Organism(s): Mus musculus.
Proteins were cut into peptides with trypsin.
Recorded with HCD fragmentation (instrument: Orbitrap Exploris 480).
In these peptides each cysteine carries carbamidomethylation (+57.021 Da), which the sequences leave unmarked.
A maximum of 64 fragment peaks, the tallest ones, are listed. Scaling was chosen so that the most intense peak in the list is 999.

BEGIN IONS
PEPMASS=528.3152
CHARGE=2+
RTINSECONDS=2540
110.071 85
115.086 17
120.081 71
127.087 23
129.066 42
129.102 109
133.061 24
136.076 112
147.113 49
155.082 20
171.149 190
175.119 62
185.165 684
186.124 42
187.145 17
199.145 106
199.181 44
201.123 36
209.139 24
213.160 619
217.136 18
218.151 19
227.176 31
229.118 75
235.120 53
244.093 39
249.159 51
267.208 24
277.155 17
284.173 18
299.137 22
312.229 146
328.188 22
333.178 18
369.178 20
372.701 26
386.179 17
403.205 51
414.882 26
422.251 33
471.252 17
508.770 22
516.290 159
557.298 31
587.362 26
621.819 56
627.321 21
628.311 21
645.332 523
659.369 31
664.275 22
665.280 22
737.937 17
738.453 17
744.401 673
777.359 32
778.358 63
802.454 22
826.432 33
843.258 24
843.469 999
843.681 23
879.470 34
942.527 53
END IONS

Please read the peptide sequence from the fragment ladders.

The precursor at m/z 528.3152, charge 2+, has a neutral mass of 1054.616 Da.

The y-ion series, read from the C-terminus, with a start of 19.018 (water plus a proton):
y1 175.119: +156.101 = R
y3 403.205: +228.086 = a gap, perhaps M + P, or N + N
y4 516.290: +113.085 = L/I
y5 645.332: +129.042 = E
y6 744.401: +99.069 = V
y7 843.469: +99.068 = V
Difference between MH+ and the last y ion: 212.15 = a gap, perhaps L/I + V

The b ladder begins at 1.007 (a proton) and is read from the N-terminus:
b2 213.160: +212.153 = a gap, perhaps L/I + V
b3 312.229: +99.069 = V

These singly charged ions give only part of the sequence: [212.153 Da]VVEL[228.086 Da]R. L stands for leucine or isoleucine, which have the same mass.

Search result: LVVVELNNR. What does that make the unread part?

LV accounts for the 212.153 gap (calc. 212.152).
NN accounts for the 228.086 gap (calc. 228.086).
The whole peptide comes to 1054.613 Da, against 1054.616 measured.

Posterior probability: 99%
Fragment ions: 171.149 is internal VV-CO; 175.119 is y1; 185.165 is a2; 199.145 is internal VV; 201.123 is internal VE-CO; 213.160 is b2; 229.118 is internal VE; 312.229 is b3; 328.188 is internal VVE; 372.701 is y6 2+; 386.179 is y3-NH3; 403.205 is y3; 516.290 is y4; 627.321 is y5-H2O; 628.311 is y5-NH3; 645.332 is y5; 744.401 is y6; 843.469 is y7